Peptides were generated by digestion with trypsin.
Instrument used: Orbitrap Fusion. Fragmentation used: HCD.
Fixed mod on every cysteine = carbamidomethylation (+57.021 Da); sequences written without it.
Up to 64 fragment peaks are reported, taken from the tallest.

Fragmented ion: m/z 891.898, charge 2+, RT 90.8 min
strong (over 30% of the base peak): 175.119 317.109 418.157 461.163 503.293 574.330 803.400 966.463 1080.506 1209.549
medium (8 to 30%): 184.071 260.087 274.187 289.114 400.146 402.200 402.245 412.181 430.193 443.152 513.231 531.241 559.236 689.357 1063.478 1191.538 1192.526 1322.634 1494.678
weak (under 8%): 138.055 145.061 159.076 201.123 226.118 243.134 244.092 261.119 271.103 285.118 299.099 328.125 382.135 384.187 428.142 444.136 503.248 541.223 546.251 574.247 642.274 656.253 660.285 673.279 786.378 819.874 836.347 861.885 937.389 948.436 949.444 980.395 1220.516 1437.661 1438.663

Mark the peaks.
{"175.119": "y1 +R", "274.187": "y2 +V", "402.245": "y3 +Q", "503.293": "y4 +T", "574.330": "y5 +A", "689.357": "y6 +D", "803.400": "y7 +N", "966.463": "y8 +Y", "1080.506": "y9 +N", "1209.549": "y10 +E", "1322.634": "y11 +I", "1437.661": "y12 +D", "1494.678": "y13 +G", "819.874": "y15^2 +GS", "145.061": "b1 +[Carbamyl]-T", "289.114": "b3 +GS", "461.163": "b5 +GD", "574.247": "b6 +I", "980.395": "b9 +ENY", "786.378": "y7-NH3", "949.444": "y8-NH3", "1063.478": "y9-NH3", "1191.538": "y10-H2O", "1192.526": "y10-NH3", "184.071": "b2-H2O", "271.103": "b3-H2O", "328.125": "b4-H2O", "443.152": "b5-H2O", "261.119": "a3", "546.251": "a6", "243.134": "int(IE)", "244.092": "int(EN)", "260.087": "int(SGD)", "317.109": "int(GSGD)", "1438.663": "y12 M+1"}

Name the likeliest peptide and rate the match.
[Carbamyl]-TGSGDIENYNDATQVR (0.85)

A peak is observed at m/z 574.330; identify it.
The peak at m/z 574.330 belongs to y5, i.e. the last 5 residues (ATQVR), charge 1+.